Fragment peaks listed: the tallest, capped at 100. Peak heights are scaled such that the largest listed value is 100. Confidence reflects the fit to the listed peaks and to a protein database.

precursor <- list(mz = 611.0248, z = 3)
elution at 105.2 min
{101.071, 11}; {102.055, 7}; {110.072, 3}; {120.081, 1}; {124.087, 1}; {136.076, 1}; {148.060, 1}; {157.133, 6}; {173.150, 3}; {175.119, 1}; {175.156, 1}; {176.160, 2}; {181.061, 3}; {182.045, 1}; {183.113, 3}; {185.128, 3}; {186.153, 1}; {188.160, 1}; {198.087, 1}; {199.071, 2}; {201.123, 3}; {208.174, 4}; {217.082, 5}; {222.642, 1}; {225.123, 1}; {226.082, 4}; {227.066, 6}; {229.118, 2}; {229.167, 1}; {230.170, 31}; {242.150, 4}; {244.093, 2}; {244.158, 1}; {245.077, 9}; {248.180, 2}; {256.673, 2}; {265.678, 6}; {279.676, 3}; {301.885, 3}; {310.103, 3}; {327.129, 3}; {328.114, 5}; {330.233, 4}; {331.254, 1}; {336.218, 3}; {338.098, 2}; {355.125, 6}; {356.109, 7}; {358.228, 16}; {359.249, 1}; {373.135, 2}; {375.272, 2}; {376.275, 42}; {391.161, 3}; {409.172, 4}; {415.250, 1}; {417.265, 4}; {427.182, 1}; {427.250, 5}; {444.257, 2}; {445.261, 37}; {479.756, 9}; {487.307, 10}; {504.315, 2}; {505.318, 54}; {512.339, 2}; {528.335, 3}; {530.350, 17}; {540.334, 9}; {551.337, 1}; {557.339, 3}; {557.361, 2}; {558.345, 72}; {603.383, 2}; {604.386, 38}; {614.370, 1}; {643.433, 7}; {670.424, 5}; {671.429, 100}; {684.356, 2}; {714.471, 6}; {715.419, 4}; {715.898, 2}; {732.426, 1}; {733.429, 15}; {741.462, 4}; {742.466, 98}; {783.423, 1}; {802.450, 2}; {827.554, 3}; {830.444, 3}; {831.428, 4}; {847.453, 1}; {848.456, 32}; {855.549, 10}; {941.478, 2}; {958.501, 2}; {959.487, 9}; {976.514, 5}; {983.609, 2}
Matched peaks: 376.275 (y1 +K[TMT6plex]); 505.318 (y2 +E); 604.386 (y3 +V); 733.429 (y4 +E); 848.456 (y5 +N[Deamidated]); 976.514 (y6 +Q); 358.228 (b1 +[TMT6plex]-Q); 445.261 (b2 +S); 558.345 (b3 +I); 671.429 (b4 +L); 742.466 (b5 +A); 855.549 (b6 +I); 983.609 (b7 +Q); 359.249 (y1-NH3); 487.307 (y2-H2O); 244.158 (y2-H2O(2+)); 715.419 (y4-H2O); 830.444 (y5-H2O); 831.428 (y5-NH3); 958.501 (y6-H2O); 959.487 (y6-NH3); 479.756 (y6-H2O(2+)); 427.250 (b2-H2O); 540.334 (b3-H2O); 330.233 (a1); 417.265 (a2); 530.350 (a3); 643.433 (a4); 714.471 (a5); 827.554 (a6); 157.133 (int LA-CO); 183.113 (int SI-H2O); 185.128 (int LA); 201.123 (int SI); 217.082 (int N[Deamidated]E-CO); 227.066 (int N[Deamidated]E-H2O); 229.118 (int EV); 242.150 (int IQ); 244.093 (int QN[Deamidated]); 245.077 (int N[Deamidated]E); 355.125 (int QN[Deamidated]E-H2O); 373.135 (int QN[Deamidated]E); 101.071 (imm Q); 102.055 (imm E); 230.170 (cleaved tag)
Best candidate: [TMT6plex]-QSILAIQN[Deamidated]EVEK[TMT6plex], probability 99%
Molecular formula: C75[13C]8H141N17[15N]2O26
Precursor mass error: +1.2 ppm
Intensity explained: 85%
Bond coverage: 11 of 11
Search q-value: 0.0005
Protein's organism: Mus musculus
Neutral mass: 1830.053 Da
Residues whose order the peaks leave open: none

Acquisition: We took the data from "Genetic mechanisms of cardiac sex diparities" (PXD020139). The sample derives from Mus musculus. Conditions of this sample: material: heart; mixed conditions: sexes and strains or genotypes in one TMT set; fraction: 3. Protease: trypsin. Run on Q Exactive HF, fragmented with HCD.